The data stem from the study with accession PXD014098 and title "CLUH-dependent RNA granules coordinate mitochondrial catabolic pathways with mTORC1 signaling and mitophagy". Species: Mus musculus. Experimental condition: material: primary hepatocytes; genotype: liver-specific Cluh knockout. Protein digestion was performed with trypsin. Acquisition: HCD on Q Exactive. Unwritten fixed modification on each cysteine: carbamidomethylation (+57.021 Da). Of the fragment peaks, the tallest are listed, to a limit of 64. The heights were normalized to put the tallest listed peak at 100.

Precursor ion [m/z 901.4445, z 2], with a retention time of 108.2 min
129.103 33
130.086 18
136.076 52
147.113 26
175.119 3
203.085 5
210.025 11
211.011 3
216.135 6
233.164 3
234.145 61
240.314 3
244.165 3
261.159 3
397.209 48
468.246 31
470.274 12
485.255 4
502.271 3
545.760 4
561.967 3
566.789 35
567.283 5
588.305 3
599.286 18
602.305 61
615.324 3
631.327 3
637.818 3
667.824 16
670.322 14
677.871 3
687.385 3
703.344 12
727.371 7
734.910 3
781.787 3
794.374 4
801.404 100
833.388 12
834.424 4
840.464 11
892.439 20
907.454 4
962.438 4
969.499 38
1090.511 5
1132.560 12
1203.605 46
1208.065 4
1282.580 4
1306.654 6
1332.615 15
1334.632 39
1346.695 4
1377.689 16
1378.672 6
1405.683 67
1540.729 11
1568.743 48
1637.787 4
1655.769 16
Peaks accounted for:
- 147.113: y1 +K
- 234.145: y2 +S
- 397.209: y3 +Y
- 468.246: y4 +A
- 599.286: y5 +M
- 670.322: y6 +A
- 833.388: y7 +Y
- 962.438: y8 +E
- 1332.615: y12
- 801.404: y14 2+ +LR
- 470.274: b4
- 727.371: b7 +GAE
- 840.464: b8 +I
- 969.499: b9 +E
- 485.255: b9 2+
- 1132.560: b10 +Y
- 566.789: b10 2+
- 1203.605: b11 +A
- 602.305: b11 2+
- 1334.632: b12 +M
- 667.824: b12 2+
- 1405.683: b13 +A
- 703.344: b13 2+
- 1568.743: b14 +Y
- 1655.769: b15 +S
- 129.103: y1-H2O
- 130.086: y1-NH3
- 216.135: y2-H2O
- 1306.654: a12
- 1377.689: a13
- 892.439: parent-H2O 2+
- 203.085: int. AM
- 136.076: imm. Y
Match: AELRGAEIEYAMAYSK - 99%
Molecular formula: C79H124N20O26S | Precursor error: +1.6 ppm | Backbone bonds with an ion: 11 of 15 | Source protein: Myeloid-derived growth factor (Mydgf, Q9CPT4) | Position in protein: 103-118 | Taxon: Mus musculus | Measured neutral mass: 1800.874 Da | Order not fixed by the main ion series: A1-E2, L3-R4, G5-E7